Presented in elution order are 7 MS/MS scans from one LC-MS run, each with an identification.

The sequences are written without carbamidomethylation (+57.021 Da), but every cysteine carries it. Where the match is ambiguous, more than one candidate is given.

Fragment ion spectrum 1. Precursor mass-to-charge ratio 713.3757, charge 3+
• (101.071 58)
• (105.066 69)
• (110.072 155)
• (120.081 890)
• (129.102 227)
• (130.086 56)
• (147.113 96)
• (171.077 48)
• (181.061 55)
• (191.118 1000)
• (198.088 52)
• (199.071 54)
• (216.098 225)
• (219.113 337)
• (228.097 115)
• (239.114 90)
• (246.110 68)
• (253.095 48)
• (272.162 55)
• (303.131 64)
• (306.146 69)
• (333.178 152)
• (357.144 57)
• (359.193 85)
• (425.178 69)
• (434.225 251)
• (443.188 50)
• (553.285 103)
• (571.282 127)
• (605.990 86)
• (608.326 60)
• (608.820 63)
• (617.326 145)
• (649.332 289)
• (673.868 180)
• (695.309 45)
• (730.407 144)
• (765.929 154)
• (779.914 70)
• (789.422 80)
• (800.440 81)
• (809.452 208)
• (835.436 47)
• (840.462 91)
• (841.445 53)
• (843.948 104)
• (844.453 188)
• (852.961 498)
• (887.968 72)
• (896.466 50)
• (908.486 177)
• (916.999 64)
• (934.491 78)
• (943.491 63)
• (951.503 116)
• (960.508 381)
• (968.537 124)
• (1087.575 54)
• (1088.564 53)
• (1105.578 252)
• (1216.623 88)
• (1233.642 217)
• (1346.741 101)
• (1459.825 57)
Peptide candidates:
* AFSQSSALIQHQRIHTGEK (99%)
PTMs: none; Measured neutral mass: 2137.105 Da
Peak assignments:
191.118: a(2)+
120.081: immonium F
852.961: b(15)++
960.508: y(17)++
219.113: b(2)+
1105.578: y(9)+
434.225: y(4)+
129.102: y(1)-H2O+
216.098: internal SQ
1233.642: y(10)+
809.452: y(14)++
844.453: b(15)-NH3++
673.868: y(11)++
908.486: y(16)-NH3++
110.072: immonium H
765.929: y(13)++
333.178: y(3)+
617.326: y(10)++
730.407: y(12)++
571.282: y(5)+
968.537: y(8)+
951.503: y(8)-NH3+
228.097: internal SSA-H2O
843.948: b(15)-H2O++
1346.741: y(11)+
147.113: y(1)+
840.462: y(7)+
239.114: internal HT
1216.623: y(10)-NH3+
359.193: internal SSAL
800.440: y(14)-H2O++
306.146: b(3)+
425.178: internal HTGE
246.110: internal SSA
916.999: y(16)++
303.131: internal SQS
608.820: y(10)-NH3++
608.326: y(10)-H2O++
101.071: immonium Q
1459.825: y(12)+
130.086: y(1)-NH3+
272.162: internal SAL
1087.575: y(9)-H2O+
1088.564: y(9)-NH3+
198.088: internal SQ-H2O

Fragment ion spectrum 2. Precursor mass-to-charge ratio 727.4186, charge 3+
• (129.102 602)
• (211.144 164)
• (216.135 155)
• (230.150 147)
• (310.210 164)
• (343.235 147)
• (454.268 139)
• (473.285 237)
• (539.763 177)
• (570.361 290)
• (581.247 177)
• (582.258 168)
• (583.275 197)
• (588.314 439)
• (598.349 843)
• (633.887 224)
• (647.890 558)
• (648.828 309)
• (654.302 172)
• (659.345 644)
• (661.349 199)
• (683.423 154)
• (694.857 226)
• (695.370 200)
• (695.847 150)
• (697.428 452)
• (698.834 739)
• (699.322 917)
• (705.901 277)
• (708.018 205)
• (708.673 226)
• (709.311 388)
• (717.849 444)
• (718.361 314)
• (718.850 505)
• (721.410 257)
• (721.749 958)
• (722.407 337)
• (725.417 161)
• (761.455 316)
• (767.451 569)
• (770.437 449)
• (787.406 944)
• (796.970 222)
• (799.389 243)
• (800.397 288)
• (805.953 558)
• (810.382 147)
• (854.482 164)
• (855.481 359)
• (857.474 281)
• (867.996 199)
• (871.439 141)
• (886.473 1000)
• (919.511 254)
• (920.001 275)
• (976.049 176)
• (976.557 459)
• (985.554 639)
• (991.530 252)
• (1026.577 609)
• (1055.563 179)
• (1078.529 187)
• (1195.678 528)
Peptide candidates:
* KTLQVAESKPLVVQADAVQR (99%)
PTMs: none; Measured neutral mass: 2179.234 Da
Peak assignments:
886.473: y(8)+
721.749: parent-NH3+++
787.406: y(7)+
598.349: b(11)++
659.345: y(6)+
985.554: b(9)+
1026.577: y(19)++
805.953: y(15)++
647.890: b(12)++
1195.678: y(11)+
697.428: b(13)++
770.437: b(7)+
588.314: y(5)+
855.481: y(16)++
761.455: b(14)++
570.361: b(5)+
857.474: b(8)+
705.901: y(13)++
721.410: parent-H2O+++
919.511: y(17)++
473.285: y(4)+
796.970: b(15)++
976.049: y(18)++
211.144: internal PL
310.210: internal PLV
854.482: b(16)++
216.135: internal SK
343.235: b(3)+
230.150: b(2)+
454.268: b(4)-NH3+

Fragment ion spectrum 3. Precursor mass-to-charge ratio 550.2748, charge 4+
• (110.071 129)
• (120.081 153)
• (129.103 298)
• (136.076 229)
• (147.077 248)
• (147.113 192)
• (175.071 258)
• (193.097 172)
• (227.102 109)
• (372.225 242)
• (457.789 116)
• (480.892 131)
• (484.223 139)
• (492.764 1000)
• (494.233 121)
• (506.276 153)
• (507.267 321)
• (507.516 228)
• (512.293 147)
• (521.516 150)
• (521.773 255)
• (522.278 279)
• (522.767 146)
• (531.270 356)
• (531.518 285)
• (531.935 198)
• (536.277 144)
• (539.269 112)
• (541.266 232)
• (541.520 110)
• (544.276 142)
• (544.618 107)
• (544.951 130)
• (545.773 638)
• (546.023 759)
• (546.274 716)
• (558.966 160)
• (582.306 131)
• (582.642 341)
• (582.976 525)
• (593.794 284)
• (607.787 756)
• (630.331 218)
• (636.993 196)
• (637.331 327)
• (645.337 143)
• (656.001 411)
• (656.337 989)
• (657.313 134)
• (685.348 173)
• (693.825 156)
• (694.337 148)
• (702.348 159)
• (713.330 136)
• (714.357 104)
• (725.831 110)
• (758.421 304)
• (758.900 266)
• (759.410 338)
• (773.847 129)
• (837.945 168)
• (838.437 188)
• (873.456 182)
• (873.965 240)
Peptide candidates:
* DGHTLQDRGPHPELCIPGAK (90%)
PTMs: only the fixed ones; Measured neutral mass: 2197.070 Da
Peak assignments:
492.764: y(9)++
546.023: parent-NH3++++
607.787: b(11)++
546.274: parent-NH3++++ 13C
545.773: parent-H2O++++
758.421: y(7)+
129.103: y(1)-H2O+
372.225: y(4)+
630.331: y(17)+++
147.113: y(1)+
521.516: y(19)++++
645.337: y(6)+
480.892: b(13)+++
110.071: immonium H

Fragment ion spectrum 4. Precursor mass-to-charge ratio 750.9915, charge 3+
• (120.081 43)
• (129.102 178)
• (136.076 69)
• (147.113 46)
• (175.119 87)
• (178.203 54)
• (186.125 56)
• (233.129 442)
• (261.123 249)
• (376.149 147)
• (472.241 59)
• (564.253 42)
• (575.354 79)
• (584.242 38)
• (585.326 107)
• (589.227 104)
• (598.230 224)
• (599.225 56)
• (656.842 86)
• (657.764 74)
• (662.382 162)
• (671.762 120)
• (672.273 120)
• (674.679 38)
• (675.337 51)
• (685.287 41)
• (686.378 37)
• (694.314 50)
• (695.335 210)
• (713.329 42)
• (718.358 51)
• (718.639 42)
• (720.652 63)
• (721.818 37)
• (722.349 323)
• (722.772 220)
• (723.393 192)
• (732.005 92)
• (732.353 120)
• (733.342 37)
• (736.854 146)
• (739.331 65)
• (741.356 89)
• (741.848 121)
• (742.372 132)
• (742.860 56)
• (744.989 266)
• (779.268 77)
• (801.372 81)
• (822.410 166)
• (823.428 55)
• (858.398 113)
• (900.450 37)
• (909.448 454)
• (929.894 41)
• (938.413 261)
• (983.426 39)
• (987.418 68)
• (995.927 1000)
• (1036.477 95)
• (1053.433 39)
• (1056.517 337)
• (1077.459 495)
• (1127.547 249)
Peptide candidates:
* PYDCNECGKAFSCSSSLIR (99%)
PTMs: only the fixed ones; Measured neutral mass: 2249.953 Da
Peak assignments:
995.927: y(17)++
1077.459: y(18)++
909.448: y(8)+
233.129: a(2)+
1056.517: y(9)+
744.989: parent-H2O+++
938.413: y(16)++
261.123: b(2)+
1127.547: y(10)+
598.230: b(10)++
822.410: y(7)+
662.382: y(6)+
376.149: b(3)+
736.854: y(13)++
671.762: b(11)++
858.398: y(15)++
589.227: b(10)-H2O++
175.119: y(1)+
656.842: y(12)++
801.372: y(14)++
575.354: y(5)+
779.268: b(6)+
136.076: immonium Y
987.418: y(17)-NH3++
186.125: internal GK
120.081: immonium F
718.639: y(18)+++
929.894: y(16)-NH3++

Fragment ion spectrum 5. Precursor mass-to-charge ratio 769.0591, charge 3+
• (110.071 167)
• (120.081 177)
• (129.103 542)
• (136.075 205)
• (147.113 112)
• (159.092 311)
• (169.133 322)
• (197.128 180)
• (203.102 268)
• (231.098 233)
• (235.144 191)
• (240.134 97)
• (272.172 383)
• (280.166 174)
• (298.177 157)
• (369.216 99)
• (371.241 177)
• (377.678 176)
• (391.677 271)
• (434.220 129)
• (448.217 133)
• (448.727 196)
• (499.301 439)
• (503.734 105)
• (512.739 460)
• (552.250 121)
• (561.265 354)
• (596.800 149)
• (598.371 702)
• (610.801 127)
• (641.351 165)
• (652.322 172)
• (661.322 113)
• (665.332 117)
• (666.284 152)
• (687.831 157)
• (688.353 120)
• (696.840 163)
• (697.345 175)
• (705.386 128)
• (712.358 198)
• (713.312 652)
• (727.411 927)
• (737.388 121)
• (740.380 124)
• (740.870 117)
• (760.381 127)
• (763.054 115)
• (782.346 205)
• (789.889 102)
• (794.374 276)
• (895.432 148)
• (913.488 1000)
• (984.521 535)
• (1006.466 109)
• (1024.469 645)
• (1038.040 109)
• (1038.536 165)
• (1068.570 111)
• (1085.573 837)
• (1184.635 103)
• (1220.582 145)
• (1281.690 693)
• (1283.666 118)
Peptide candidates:
* TEKNDGHLEPVTAWEVQVPR (99%)
PTMs: none; Measured neutral mass: 2304.155 Da
Peak assignments:
913.488: y(7)+
727.411: y(6)+
1085.573: y(9)+
598.371: y(5)+
1281.690: y(11)+
1024.469: b(9)+
984.521: y(8)+
512.739: b(9)++
499.301: y(4)+
272.172: y(2)+
561.265: b(10)++
169.133: internal PV-CO
159.092: immonium W
391.677: b(7)++
203.102: a(2)+
231.098: b(2)+
782.346: b(7)+
197.128: internal PV
371.241: y(3)+
697.345: b(13)++ 13C
280.166: internal PVT-H2O
652.322: b(12)-H2O++
110.071: immonium H
1038.536: y(18)++ 13C
641.351: y(11)++
696.840: b(13)++
298.177: internal PVT
687.831: b(13)-H2O++
895.432: b(8)+
1220.582: b(11)+
448.217: b(8)++
610.801: b(11)++
763.054: parent-H2O+++
661.322: b(12)++
1006.466: b(9)-H2O+
1038.040: y(18)++
503.734: b(9)-H2O++
1184.635: y(10)+
789.889: b(14)++
369.216: internal PVTA

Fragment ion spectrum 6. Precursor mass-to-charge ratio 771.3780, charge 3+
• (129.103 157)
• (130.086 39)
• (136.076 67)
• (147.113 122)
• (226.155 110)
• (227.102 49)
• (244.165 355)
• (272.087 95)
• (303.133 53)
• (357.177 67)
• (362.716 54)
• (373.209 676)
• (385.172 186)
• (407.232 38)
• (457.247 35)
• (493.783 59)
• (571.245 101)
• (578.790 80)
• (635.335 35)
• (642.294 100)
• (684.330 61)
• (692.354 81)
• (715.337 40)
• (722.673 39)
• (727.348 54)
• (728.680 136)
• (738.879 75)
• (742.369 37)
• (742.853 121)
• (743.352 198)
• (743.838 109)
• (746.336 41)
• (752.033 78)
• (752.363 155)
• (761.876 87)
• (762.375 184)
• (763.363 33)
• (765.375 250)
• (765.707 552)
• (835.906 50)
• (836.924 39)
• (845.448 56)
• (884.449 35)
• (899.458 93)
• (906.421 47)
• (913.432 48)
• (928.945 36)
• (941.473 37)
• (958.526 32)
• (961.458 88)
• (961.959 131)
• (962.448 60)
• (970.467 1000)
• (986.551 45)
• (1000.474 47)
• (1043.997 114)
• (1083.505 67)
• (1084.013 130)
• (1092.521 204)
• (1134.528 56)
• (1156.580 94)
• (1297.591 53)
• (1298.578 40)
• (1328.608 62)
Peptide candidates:
* KPSSGPVCWLCLREPGDPEK (90%)
PTMs: only the fixed ones; Measured neutral mass: 2311.112 Da
Peak assignments:
970.467: b(17)++
373.209: y(3)+
765.707: parent-NH3+++
765.375: parent-H2O+++
1092.521: y(19)++
762.375: b(13)-H2O++
129.103: y(1)-H2O+
728.680: y(19)+++
961.959: b(17)-NH3++
1084.013: y(19)-NH3++
147.113: y(1)+
1043.997: y(18)++
226.155: b(2)+
961.458: b(17)-H2O++
1083.505: b(19)++
684.330: b(12)-H2O++
835.906: b(14)++
227.102: internal EP
1000.474: y(17)++
130.086: y(1)-NH3+
457.247: b(5)+
884.449: b(15)++

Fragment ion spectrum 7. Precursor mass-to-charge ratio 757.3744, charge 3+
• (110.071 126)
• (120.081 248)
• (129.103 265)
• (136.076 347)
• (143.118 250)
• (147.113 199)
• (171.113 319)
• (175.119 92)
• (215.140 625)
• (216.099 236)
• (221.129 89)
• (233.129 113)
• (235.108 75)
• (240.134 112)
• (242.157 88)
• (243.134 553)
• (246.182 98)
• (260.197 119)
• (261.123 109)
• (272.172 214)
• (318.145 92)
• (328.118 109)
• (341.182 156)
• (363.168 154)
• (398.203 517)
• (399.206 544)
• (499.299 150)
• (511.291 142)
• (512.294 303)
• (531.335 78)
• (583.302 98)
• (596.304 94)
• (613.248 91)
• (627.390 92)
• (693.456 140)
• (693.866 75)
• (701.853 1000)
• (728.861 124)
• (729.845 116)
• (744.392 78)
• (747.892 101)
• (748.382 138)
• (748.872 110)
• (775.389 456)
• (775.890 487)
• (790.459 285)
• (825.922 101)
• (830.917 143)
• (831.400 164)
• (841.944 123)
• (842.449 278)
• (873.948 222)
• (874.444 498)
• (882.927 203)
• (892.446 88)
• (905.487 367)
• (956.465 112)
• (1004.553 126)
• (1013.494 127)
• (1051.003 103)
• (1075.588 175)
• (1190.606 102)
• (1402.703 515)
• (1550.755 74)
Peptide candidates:
* VASTFSQFPDDAVDYKNIPR (99%)
PTMs: none; Measured neutral mass: 2269.101 Da
Peak assignments:
701.853: y(12)++
1402.703: y(12)+
775.890: y(13)++ 13C
775.389: y(13)++
905.487: y(7)+
136.076: immonium Y
171.113: b(2)+
790.459: y(6)+
143.118: a(2)+
120.081: immonium F
216.099: internal SQ
272.172: y(2)+
882.927: y(15)++
1075.588: y(9)+
341.182: b(4)-H2O+
363.168: internal FSQ
499.299: y(4)+
1004.553: y(8)+
956.465: y(16)++
240.134: b(3)-H2O+
1190.606: y(10)+
175.119: y(1)+
627.390: y(5)+
613.248: internal PDDAVD
235.108: internal FS

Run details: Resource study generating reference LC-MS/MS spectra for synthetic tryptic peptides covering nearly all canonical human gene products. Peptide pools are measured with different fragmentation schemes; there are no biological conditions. Experimental condition: run type: standard. These are HCD spectra. These are synthetic peptides, not a digest.